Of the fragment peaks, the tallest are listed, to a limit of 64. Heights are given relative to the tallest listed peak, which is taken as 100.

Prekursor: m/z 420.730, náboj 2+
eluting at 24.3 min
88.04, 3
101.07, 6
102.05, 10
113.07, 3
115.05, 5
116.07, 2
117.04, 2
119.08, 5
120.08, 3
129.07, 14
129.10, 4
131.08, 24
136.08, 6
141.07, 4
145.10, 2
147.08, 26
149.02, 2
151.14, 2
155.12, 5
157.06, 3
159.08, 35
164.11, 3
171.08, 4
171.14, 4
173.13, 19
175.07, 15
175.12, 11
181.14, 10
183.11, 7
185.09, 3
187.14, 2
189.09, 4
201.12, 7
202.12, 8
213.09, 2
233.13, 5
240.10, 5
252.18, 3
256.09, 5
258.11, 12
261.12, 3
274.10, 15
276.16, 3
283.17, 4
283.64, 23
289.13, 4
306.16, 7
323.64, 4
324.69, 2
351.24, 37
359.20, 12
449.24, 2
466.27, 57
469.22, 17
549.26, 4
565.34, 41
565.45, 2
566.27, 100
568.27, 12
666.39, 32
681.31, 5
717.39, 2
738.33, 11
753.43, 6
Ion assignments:
- 88.04: imm(D)
- 147.08: a2
- 157.06: b2-H2O
- 164.11: y1-NH3
- 175.07: b2
- 181.14: y1
- 258.11: b3-H2O
- 283.17: y5++
- 324.69: y6-H2O++
- 351.24: y3
- 449.24: y4-NH3
- 466.27: y4
- 565.34: y5
- 666.39: y6
Candidate peptides: {"SSTVDGLR(+6)": "very strong, 99%"}
Formula: C27[13C]6H59N11O14
Calculated monoisotopic mass: 839.4444 Da
Intensity explained: 35%
Precursor neutral mass: 839.445 Da

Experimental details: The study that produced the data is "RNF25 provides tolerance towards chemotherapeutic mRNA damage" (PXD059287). The origin of the sample is Homo sapiens. Conditions of this sample: strain: HAP1; material: cells; dose: 5 µM; time: 4 hours; extract: diGly (ubiquitin remnant) peptide enrichment. The peptides result from digestion with trypsin. Instrument = Q Exactive Plus; fragmentation = HCD.